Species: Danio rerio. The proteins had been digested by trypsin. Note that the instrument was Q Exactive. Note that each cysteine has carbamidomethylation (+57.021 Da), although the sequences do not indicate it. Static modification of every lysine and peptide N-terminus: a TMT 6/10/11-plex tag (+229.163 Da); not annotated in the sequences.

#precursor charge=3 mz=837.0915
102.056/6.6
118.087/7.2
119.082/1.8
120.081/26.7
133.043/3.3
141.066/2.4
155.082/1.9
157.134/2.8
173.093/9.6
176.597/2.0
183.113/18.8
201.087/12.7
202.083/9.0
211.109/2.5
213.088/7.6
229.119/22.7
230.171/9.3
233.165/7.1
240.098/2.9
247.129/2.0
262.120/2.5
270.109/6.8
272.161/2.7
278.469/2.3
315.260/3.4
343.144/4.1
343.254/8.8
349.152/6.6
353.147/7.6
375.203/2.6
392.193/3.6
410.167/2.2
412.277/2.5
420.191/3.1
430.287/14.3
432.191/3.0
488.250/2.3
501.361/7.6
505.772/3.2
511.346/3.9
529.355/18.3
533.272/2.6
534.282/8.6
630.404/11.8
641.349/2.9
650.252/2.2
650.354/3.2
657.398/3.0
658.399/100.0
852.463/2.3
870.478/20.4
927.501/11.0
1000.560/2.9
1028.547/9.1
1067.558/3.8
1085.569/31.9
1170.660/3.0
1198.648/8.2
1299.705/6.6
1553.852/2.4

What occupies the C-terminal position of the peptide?
It is valine (V).

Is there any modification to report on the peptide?
None.

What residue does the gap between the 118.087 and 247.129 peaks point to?
Spacing 129.042 -> glutamate (E), residue mass 129.043.

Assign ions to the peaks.
118.087 = y1 +V, 247.129 = y2 +E, 343.254 = b1 +L, 430.287 = b2 +S, 529.355 = b3 +V, 658.399 = b4 +E, 870.478 = b6 +PD, 927.501 = b7 +G, 1028.547 = b8 +T, 1085.569 = b9 +G, 1198.648 = b10 +L, 1299.705 = b11 +T, 229.119 = y2-H2O, 412.277 = b2-H2O, 511.346 = b3-H2O, 852.463 = b6-H2O, 1067.558 = b9-H2O, 315.260 = a1, 501.361 = a3, 630.404 = a4, 1170.660 = a10, 173.093 = int(AE-CO), 201.087 = int(AE), 202.083 = int(SN), 213.088 = int(PD), 262.120 = int(NF), 270.109 = int(PDG), 272.161 = int(TGL), 349.152 = int(SNF), 375.203 = int(NFL), 420.191 = int(ASNF), 432.191 = int(GLTC), 102.056 = Imm-E, 120.081 = Imm-F, 133.043 = Imm-C(cam), 230.171 = tag ion

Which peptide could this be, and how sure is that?
LSVEPDGTGLTCSLASNFLAEV
Conf.: 0.99